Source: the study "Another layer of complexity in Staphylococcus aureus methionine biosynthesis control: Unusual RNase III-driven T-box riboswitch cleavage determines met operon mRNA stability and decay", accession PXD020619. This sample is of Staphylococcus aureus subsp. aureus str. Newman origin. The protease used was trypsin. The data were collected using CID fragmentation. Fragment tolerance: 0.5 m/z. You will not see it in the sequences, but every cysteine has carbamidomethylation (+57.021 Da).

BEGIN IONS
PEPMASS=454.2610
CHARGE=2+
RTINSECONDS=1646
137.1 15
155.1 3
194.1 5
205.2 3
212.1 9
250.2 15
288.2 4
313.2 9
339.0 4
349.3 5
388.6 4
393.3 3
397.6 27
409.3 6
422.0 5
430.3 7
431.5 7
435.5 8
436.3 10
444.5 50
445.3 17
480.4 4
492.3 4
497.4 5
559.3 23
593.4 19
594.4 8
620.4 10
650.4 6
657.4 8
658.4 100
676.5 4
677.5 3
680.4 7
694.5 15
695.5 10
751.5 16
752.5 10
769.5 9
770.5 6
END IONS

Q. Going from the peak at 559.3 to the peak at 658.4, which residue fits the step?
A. Difference 99.1, in line with valine (V) (residue mass 99.1).

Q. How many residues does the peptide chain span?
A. Its length is 7 residues.

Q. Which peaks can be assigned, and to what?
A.
b2 250.2
b3 349.3
y6 2+ 397.6
y3 430.3
y4 559.3
y5 658.4

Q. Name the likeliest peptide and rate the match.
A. LK(+8)VENMR(+10)
Chance of being right: 98%

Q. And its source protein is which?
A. Uncharacterized protein SAV1226 (SAV1226, Q99UP2), residues 304 to 310.